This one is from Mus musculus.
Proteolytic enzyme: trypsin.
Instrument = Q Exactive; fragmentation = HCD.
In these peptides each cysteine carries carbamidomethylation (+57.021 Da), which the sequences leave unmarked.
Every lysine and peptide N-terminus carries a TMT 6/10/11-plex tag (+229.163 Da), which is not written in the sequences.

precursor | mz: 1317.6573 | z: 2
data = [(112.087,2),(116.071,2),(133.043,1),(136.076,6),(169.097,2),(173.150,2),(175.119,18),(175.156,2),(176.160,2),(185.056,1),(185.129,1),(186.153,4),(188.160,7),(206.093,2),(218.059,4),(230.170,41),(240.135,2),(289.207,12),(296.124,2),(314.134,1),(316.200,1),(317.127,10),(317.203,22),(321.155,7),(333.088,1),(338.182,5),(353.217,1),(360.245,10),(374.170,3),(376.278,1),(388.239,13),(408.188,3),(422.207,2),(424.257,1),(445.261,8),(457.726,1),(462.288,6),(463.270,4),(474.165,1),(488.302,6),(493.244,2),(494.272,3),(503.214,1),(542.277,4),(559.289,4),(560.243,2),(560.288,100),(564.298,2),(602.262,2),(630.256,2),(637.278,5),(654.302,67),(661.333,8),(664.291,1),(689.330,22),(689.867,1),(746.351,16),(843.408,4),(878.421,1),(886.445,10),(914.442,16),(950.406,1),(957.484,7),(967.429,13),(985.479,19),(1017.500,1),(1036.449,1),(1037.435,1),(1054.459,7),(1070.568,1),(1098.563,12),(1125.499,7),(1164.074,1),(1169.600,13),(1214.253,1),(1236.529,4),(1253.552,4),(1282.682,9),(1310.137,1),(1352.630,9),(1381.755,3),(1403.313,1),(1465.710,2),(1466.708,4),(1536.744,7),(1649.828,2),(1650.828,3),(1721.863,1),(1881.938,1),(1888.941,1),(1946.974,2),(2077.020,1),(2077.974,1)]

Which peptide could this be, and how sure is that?
1) SAGDEGPAALAIVQASPTDCGVYR - 0.99

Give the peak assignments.
y1 (175.119); y2 (338.182); y4 (494.272); y5 (654.302); y8 (967.429); y9 (1054.459); y10 (1125.499); y11 (1253.552); y12 (1352.630); y13 (1465.710); y14 (1536.744); y15 (1649.828); b1 (317.203); b2 (388.239); b3 (445.261); b4 (560.288); b5 (689.330); b6 (746.351); b7 (843.408); b8 (914.442); b9 (985.479); b10 (1098.563); b11 (1169.600); b12 (1282.682); b13 (1381.755); y2-17 (321.155); y5-17 (637.278); y8-17 (950.406); y9-18 (1036.449); y9-17 (1037.435); y11-17 (1236.529); b4-18 (542.277); a1 (289.207); a2 (360.245); a5 (661.333); a8 (886.445); a9 (957.484); a10 (1070.568); PA internal (169.097); AL internal (185.129); CG internal (218.059); PAA internal (240.135); PTD-18 internal (296.124); PTD internal (314.134); CGV internal (317.127); DCG internal (333.088); PAAL internal (353.217); PAALA internal (424.257); PTDC internal (474.165); PTDCGV internal (630.256); imm(R-17) (112.087); imm(C(cam)) (133.043); imm(Y) (136.076); cleaved tag (230.170); y15 13C (1650.828)

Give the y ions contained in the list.
y1, y2, y4, y5, y8, y9, y10, y11, y12, y13, y14 and y15.

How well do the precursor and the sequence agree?
The computed m/z is 1317.6552; the error is therefore +1.6 ppm.